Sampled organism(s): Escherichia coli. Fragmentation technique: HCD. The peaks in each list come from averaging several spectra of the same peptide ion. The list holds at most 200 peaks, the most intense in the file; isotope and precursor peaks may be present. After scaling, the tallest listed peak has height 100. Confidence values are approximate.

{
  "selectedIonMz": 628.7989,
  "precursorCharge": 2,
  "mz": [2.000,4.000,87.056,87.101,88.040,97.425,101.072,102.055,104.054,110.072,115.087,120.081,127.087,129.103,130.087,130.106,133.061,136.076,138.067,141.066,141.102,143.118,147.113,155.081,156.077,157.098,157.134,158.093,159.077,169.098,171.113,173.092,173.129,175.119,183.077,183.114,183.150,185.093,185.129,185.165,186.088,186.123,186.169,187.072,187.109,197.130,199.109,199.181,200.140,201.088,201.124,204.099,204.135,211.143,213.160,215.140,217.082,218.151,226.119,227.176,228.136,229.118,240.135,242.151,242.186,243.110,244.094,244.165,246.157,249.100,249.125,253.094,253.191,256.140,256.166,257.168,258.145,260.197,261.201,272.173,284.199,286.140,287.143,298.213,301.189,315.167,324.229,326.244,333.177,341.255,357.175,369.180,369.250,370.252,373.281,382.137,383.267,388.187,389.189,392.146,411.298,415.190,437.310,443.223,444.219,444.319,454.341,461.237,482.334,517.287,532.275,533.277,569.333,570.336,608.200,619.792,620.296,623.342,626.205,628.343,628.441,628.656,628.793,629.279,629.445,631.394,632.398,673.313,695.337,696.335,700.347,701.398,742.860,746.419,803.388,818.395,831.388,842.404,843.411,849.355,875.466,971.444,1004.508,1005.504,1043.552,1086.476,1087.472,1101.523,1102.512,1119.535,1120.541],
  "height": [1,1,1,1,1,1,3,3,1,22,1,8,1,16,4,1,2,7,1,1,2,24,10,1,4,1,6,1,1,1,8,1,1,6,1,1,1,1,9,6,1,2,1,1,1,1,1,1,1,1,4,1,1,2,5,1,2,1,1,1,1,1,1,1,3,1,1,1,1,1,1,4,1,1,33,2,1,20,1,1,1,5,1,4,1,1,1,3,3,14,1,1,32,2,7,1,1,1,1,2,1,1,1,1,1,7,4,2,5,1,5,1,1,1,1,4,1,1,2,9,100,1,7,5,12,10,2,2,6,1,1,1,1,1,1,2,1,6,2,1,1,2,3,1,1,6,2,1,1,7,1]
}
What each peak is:
* 110.072 = imm. H
* 631.394 = y(5)
* 120.081 = imm. F
* 628.793 = parent^2+
* 1119.535 = y(9)
* 175.119 = y(1)
* 253.094 = b(2)
* 619.792 = parent-18^2+
* 1004.508 = y(8)
* 102.055 = imm. E
* 626.205 = b(5)
* 632.398 = y(5) isotope
* 1120.541 = y(9) isotope
* 875.466 = y(7)
* 1005.504 = y(8) isotope
* 158.093 = y(1)-17
* 88.040 = imm. D
* 1102.512 = y(9)-17
* 620.296 = parent-18^2+ isotope
* 746.419 = y(6)
* 608.200 = b(5)-18
* 382.137 = b(3)
* 1101.523 = y(9)-18
Potential peptides:
  HN(+0.98)EEDPIFVR - very strong
PTMs: deamidation on N2
Elemental formula: C55H81N15O19
Intensity explained: 15%
Cleavages seen: 6 of 9
Residues the ladder does not order: P6-V9